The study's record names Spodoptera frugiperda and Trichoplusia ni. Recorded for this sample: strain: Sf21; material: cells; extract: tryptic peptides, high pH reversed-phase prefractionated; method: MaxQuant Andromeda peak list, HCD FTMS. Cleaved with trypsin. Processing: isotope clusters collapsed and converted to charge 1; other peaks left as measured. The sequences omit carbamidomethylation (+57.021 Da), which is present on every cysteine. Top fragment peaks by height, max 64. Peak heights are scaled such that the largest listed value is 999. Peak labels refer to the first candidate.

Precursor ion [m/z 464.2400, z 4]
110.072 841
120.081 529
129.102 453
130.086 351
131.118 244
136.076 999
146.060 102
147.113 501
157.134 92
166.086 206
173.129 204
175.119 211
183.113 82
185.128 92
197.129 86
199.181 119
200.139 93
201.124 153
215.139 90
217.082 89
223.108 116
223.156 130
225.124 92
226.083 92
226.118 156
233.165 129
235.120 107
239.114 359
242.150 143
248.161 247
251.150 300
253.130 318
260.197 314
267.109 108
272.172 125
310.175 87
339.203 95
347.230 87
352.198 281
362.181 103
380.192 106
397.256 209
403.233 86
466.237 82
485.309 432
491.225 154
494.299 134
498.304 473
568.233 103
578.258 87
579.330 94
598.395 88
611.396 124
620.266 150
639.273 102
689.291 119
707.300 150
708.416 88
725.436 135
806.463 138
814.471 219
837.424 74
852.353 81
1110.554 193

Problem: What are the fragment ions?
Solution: y1 +K at 147.11, y2 +L at 260.20, y3 +H at 397.26, y4 +T at 498.30, y6 +NI at 725.44, b2 +LQ at 242.15, y1-H2O at 129.10, y1-NH3 at 130.09, b2-NH3 at 225.12, int. ITH at 352.20, int. ELH-H2O at 362.18, int. ELH at 380.19, H immonium at 110.07, Y immonium at 136.08

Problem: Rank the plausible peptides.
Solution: LQELHESYENITHLK - near certain

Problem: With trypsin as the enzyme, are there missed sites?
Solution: Missed sites: 0.

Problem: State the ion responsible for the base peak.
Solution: Peak m/z 136.076 -> Y immonium: the immonium ion of tyrosine.

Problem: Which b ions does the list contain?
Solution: b2.